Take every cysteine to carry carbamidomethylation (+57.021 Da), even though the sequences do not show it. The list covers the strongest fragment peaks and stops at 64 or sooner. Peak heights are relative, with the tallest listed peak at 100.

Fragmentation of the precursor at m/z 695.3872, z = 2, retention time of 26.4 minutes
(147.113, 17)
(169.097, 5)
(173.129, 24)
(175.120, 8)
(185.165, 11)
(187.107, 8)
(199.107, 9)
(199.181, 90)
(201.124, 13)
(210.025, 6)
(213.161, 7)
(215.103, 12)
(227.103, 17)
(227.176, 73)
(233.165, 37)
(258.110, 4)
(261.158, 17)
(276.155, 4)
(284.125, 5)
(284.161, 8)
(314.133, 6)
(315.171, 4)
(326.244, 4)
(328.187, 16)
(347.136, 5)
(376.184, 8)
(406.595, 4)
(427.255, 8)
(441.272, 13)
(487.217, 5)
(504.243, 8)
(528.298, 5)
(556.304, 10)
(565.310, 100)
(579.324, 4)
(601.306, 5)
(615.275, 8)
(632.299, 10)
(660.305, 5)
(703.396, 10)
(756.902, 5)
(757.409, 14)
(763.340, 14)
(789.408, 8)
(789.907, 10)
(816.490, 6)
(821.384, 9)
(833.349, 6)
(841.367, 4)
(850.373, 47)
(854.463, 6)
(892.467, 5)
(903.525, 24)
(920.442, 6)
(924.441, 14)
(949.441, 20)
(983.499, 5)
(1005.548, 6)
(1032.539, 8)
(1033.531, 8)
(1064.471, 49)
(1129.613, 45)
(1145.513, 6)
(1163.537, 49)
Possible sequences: {"FIPESIGKEIEK": "high"}
PTMs: none
Formula: C64H104N14O20
Error: +3.4 ppm
Backbone bonds with an ion: 7 of 11
What each peak is:
  147.113 y(1)
  233.165 a(2)
  261.158 b(2)
  276.155 y(2)
  314.133 internal PES
  556.304 y(10)-H2O²⁺
  565.310 y(10)²⁺
  703.396 y(6)
  816.490 y(7)
  854.463 b(8)-H2O
  903.525 y(8)
  1032.539 y(9)
  1129.613 y(10)

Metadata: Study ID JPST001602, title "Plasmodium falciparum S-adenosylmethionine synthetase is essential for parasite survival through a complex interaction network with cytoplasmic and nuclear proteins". Recorded for this sample: organism: Plasmodium falciparum; strain: NF54; extract: streptavidin pull-down of biotinylated proteins; method: nanoLC-MS/MS Orbitrap Exploris 480 DDA positive mode. Digested with trypsin. Dissociation method: HCD.